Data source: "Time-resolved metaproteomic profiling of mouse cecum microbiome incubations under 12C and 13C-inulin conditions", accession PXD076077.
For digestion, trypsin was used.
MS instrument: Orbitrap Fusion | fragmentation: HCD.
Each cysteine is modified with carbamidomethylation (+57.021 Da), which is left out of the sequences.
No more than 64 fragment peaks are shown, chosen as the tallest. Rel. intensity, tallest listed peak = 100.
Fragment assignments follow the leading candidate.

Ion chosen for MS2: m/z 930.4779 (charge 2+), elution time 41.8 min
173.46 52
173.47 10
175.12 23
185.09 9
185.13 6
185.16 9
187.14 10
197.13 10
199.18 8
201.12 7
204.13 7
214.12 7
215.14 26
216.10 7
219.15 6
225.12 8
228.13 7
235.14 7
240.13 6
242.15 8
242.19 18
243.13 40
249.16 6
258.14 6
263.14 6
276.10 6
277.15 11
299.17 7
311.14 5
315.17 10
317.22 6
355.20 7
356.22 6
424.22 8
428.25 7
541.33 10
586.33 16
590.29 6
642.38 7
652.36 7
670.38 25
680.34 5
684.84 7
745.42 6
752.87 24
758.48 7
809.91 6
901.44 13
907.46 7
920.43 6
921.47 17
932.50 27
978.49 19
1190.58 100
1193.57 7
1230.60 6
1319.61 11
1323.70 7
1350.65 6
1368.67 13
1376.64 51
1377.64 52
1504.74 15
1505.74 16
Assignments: y1 = 175.12; int. PS = 185.09; a2 = 215.14; b2-H2O = 225.12; int. GGL = 228.13; int. IK = 242.19; b2 = 243.13; int. KGE = 315.17; b3 = 356.22; int. IKGE = 428.25; b5 = 541.33; y6 = 586.33; a6 = 642.38; b6-H2O = 652.36; b6 = 670.38; y15++ = 752.87; y9 = 907.46; parent-H2O++ = 921.47; y10 = 978.49; y12 = 1190.58; y13 = 1319.61; y14 = 1376.64; y14 iso1 = 1377.64; y15 = 1504.74; y15 iso1 = 1505.74
Proposed peptides:
1. ELIKGEPDASSFPSGGLR | near certain, 99%
Molecular formula: C81H130N22O28; Calculated monoisotopic mass: 1858.9425 Da; Bond coverage: 9 of 17; Order not shown by the fragments: E1-L2, P7-D8, S10-F12, P13-L17